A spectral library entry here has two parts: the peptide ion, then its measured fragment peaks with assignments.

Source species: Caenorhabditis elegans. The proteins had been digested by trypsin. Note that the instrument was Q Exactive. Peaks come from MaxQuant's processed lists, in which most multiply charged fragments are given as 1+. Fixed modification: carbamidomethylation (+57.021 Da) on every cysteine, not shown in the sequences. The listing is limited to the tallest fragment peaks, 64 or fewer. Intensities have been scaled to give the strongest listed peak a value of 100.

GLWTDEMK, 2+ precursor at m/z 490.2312
141.102;24
143.118;64 "a2+"
147.112;32 "y1+"
150.909;3
159.092;56 "imm W"
169.133;17
170.058;4
170.165;3
171.112;8 "b2+"
173.128;5
181.109;16
192.101;14
199.180;6
209.103;11
237.122;4
243.114;3
255.802;3
268.164;4
270.872;3
272.175;8
275.207;5
278.154;10 "y2+"
288.133;8
300.171;6
308.170;32
336.165;3
374.417;3
377.229;8
396.664;24 "y6-NH3++"
401.221;4
405.223;23
407.190;5 "y3+"
419.993;5
444.588;7
447.742;5
448.235;5
464.765;8
465.920;7
496.267;21
522.222;6 "y4+"
606.309;6
623.270;19 "y5+"
635.461;5
650.349;5
664.277;4
792.370;9
809.346;44 "y6+"
905.457;20
927.531;3
928.520;13
991.528;19
992.517;100
995.590;5
1018.537;5
1388.011;4
How sure: 0.99

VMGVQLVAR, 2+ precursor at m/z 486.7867
145.097;2
147.112;5
152.056;2
155.081;2
155.118;45
159.079;1
159.092;12
170.060;1
173.093;2
173.128;33
175.119;11 "y1+"
181.097;6
183.113;1
183.149;5
185.092;3
187.144;1
189.069;2 "internal-MG"
197.129;7
201.123;7
203.121;51 "a2+"
209.092;8
211.143;2
213.087;4
215.140;2
231.116;11 "b2+"
233.166;2
246.157;3 "y2+"
267.149;2
272.173;1
280.164;1
285.156;6 "internal-GVQ"
288.138;19 "b3+"
329.196;1
333.193;8
334.194;12
342.223;1
345.223;7 "y3+"
359.213;1
399.732;1
407.958;1
420.702;2
458.308;11 "y4+"
460.267;3
477.229;3
516.311;2
543.330;6
544.329;27
566.267;2
569.344;1 "y5-NH3+"
575.294;2
586.367;34 "y5+"
624.301;6
635.054;1
645.370;2
646.339;4
685.434;3 "y6+"
725.429;1 "y7-NH3+"
742.457;100 "y7+"
744.443;1
745.451;5
761.362;10
771.363;9
858.420;32
873.498;25 "y8+"
How sure: 0.99